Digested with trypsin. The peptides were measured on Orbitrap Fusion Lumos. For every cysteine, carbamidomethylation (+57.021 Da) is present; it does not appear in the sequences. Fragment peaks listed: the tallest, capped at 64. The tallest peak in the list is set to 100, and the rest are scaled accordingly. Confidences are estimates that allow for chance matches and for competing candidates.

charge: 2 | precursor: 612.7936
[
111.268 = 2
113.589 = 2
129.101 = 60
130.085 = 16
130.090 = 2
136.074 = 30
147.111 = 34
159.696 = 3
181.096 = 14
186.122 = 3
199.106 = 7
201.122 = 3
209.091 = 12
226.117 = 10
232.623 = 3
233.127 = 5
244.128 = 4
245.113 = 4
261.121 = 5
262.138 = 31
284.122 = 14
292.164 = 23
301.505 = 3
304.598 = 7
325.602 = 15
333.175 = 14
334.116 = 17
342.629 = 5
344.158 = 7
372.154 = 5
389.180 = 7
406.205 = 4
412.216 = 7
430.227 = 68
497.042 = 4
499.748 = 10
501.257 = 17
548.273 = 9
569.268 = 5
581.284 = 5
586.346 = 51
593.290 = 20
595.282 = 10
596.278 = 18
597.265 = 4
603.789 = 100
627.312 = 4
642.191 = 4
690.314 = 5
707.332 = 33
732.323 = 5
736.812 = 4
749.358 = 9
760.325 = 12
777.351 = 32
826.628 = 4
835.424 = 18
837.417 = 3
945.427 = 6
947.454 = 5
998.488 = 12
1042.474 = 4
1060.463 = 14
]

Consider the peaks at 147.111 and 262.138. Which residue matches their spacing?
For a gap of 115.027, the match is aspartate (D), with residue mass 115.027.

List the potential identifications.
EPYKNYPADK
Match probability: 99%

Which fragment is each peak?
129.101 y1-H2O; 130.085 y1-NH3; 136.074 immonium Y; 147.111 y1; 199.106 a2; 209.091 b2-H2O; 233.127 int(PY-CO); 244.128 y2-H2O; 245.113 y2-NH3; 261.121 int(PY); 262.138 y2; 284.122 int(PAD); 292.164 int(YK); 333.175 y3; 372.154 b3-H2O; 389.180 b6-H2O++; 406.205 int(YKN); 412.216 y4-H2O; 430.227 y4; 499.748 y8++; 548.273 y9++; 569.268 int(YKNY); 593.290 y5; 603.789 precursor-H2O++; 707.332 y6; 777.351 b6-H2O; 835.424 y7; 998.488 y8; 1060.463 b9-H2O

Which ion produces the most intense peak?
m/z: 603.789 | Ion: precursor-H2O++ | Description: the whole peptide after loss of water

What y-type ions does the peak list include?
y1, y2, y3, y4, y5, y6, y7, y8 and y9.